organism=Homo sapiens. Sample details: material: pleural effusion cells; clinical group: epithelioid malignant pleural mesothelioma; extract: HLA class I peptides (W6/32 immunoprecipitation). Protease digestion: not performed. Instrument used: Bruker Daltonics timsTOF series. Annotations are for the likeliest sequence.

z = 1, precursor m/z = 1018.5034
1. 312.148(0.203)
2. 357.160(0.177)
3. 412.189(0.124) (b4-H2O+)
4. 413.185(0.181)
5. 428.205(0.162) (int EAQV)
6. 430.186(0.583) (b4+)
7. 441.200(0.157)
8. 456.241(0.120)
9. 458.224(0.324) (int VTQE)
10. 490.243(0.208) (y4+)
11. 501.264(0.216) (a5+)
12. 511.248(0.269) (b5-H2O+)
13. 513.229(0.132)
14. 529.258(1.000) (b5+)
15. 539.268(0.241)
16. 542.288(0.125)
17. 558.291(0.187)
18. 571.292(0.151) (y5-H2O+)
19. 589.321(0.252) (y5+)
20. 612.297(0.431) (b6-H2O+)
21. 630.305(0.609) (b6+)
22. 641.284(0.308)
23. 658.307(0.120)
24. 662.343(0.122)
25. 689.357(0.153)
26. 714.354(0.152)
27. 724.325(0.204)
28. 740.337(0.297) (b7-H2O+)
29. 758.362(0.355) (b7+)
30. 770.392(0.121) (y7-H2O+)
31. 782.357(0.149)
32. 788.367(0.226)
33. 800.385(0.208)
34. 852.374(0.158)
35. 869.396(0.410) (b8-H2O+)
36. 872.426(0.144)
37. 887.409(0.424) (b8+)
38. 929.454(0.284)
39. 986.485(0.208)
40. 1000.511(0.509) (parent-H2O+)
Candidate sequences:
  TEAQVTQEL, secure, 99%
PTMs: none | Chemical formula: C42H71N11O18 | Calculated monoisotopic mass: 1017.4979 Da | Mass error: -1.7 ppm | Explained intensity: 62% | Cleavages seen: 5 of 8 | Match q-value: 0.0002 | From protein: Speckle targeted PIP5K1A-regulated poly(A) polymerase (TUT1, Q9H6E5) | Taxon: Homo sapiens | Precursor neutral mass: 1017.496 Da